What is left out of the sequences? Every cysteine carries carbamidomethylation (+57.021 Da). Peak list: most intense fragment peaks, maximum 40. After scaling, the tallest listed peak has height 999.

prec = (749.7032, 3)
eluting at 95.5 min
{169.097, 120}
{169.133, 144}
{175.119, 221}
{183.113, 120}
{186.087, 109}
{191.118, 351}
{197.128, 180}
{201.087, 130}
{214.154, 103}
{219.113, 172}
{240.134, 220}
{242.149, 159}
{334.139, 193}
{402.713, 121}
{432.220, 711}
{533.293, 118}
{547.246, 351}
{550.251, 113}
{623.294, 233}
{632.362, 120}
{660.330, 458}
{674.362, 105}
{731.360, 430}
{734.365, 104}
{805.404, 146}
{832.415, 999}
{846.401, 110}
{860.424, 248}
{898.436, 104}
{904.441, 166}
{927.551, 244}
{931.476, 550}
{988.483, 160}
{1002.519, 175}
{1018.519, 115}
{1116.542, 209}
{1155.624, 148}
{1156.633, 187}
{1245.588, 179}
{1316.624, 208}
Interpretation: AFDAIRGEAGQEAVTALDGAER
Confidence: almost certain
Mods: none
Error: -2.2 ppm
Explained intensity: 62%
Cleavages seen: 14 of 21
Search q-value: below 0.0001
Source protein: [acyl-carrier-protein] S-malonyltransferase (SPO0586, Q5LVV9)
Observed mass: 2246.088 Da
Peak annotations: 175.119: y1 | 186.087: internal-GQ | 191.118: a2 | 201.087: internal-EA | 219.113: b2 | 334.139: b3 | 432.220: y4 | 547.246: y5 | 623.294: b12²⁺ | 660.330: y6 | 674.362: b6 | 731.360: y7 | 832.415: y8 | 860.424: b8 | 988.483: b10 | 1002.519: y10 | 1116.542: b11 | 1245.588: b12 | 1316.624: b13

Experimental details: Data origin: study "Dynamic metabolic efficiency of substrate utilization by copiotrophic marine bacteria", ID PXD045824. The study covers Alteromonas macleodii and Ruegeria pomeroyi DSS-3. Proteolysis: trypsin. The instrument used was Orbitrap Fusion.